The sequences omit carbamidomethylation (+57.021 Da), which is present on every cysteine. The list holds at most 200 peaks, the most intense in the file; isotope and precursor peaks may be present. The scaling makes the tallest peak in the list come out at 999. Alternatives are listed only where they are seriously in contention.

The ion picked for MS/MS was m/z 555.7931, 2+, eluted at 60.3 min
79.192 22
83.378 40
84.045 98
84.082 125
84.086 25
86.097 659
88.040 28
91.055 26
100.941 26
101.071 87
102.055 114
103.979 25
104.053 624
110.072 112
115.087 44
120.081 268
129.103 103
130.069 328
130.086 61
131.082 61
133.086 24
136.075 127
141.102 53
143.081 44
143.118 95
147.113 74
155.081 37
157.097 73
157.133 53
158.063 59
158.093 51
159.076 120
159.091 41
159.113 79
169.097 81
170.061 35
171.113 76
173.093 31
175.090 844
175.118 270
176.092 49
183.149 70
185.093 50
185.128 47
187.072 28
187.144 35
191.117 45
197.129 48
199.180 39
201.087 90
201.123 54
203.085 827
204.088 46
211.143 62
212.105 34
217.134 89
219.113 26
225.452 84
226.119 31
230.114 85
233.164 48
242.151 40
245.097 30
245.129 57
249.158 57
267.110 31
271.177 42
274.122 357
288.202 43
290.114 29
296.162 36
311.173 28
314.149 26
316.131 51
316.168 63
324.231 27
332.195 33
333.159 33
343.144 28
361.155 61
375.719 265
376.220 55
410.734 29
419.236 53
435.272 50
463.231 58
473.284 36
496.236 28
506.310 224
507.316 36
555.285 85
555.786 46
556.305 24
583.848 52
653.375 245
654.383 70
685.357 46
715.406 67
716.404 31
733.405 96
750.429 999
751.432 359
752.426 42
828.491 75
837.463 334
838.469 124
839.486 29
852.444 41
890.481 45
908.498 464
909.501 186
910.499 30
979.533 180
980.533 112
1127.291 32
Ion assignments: 175.12 [y1 +R], 288.20 [y2 +L], 435.27 [y3 +F], 506.31 [y4 +A], 653.38 [y5 +F], 750.43 [y6 +P], 375.72 [y6++], 837.46 [y7 +S], 419.24 [y7++], 908.50 [y8 +A], 979.53 [y9 +A], 203.09 [b2 +MA], 274.12 [b3 +A], 361.16 [b4 +S], 158.09 [y1-NH3], 271.18 [y2-NH3], 733.41 [y6-NH3], 890.48 [y8-H2O], 343.14 [b4-H2O], 175.09 [a2], 333.16 [a4], 115.09 [internal AA-CO], 131.08 [internal AS-CO], 143.08 [internal AA], 157.10 [internal SP-CO], 159.08 [internal AS], 185.09 [internal SP], 191.12 [internal FA-CO], 212.11 [internal AAS-H2O], 217.13 [internal PF-CO], 219.11 [internal FA], 230.11 [internal AAS], 245.13 [internal PF], 316.17 [internal PFA], 332.20 [internal AFL], 463.23 [internal PFAF], 86.10 [Imm-L/I], 104.05 [Imm-M], 120.08 [Imm-F], 176.09 [a2 M+1], 204.09 [b2 M+1], 376.22 [y6++ M+1], 507.32 [y4 M+1], 654.38 [y5 M+1], 751.43 [y6 M+1], 838.47 [y7 M+1], 909.50 [y8 M+1], 910.50 [y8 M+2], 980.53 [y9 M+1]
Proposed sequence: MAASPFAFLR
Match probability: 99%
Close rivals: none found
Mods: none
Molecular formula: C52H79N13O12S
Share of listed intensity explained: 71%
Bond coverage: 9 of 9
Protein match: DUF2252 domain-containing protein (OGH68_18800, A0ABY6IHV1)
Taxon: Streptomyces peucetius
Observed mass: 1109.572 Da
Residues whose order the peaks leave open: none

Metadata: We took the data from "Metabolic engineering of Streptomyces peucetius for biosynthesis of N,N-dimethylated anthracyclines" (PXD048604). Taxonomy: Streptomyces peucetius subsp. caesius. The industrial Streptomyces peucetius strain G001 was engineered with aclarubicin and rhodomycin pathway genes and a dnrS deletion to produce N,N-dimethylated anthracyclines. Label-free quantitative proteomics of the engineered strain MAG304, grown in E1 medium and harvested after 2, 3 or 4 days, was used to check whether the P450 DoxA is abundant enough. The peptides result from digestion with trypsin. Measured on Q Exactive HF (HCD).